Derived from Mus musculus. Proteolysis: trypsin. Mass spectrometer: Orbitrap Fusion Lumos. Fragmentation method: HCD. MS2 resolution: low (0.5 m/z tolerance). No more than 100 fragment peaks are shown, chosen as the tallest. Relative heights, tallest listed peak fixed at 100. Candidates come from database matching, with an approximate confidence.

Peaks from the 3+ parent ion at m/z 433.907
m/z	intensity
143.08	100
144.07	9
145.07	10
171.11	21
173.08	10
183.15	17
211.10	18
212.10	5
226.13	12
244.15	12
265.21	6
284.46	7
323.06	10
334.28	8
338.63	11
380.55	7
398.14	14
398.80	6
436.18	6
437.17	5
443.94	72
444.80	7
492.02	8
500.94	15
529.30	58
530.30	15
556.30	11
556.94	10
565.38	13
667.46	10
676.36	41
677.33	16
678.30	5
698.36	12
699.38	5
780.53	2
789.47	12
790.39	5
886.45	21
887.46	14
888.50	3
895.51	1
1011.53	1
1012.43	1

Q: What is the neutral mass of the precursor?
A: 1298.699 Da, from (m/z − 1.00728) × 3.

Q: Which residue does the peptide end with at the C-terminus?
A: The residue is arginine (R).

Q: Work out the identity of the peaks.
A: y4+ = 529.30, y4++ = 265.21, y5+ = 676.36, y5++ = 338.63, y5+++ = 226.13, y6+ = 789.47, y7+ = 886.45, y7++ = 443.94, y8++ = 500.94, y8+++ = 334.28, y9++ = 565.38, b2+ = 171.11, y8-H2O++ = 492.02, y9-H2O++ = 556.30, a2+ = 143.08, y4+ isotope = 530.30, y5+ isotope = 677.33, y6+ isotope = 790.39, y7+ isotope = 887.46

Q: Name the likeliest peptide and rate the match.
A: GLENPLFPKER
Confidence in the match: very strong

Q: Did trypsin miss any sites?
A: Cleavage did not occur after K9; the total is 1.

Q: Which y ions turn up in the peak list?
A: y4, y5, y6, y7, y8 and y9.

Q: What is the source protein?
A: SLIT-ROBO Rho GTPase-activating protein 1 (Srgap1, Q91Z69), residues 563 to 573; number of other genes with the same peptide: 1.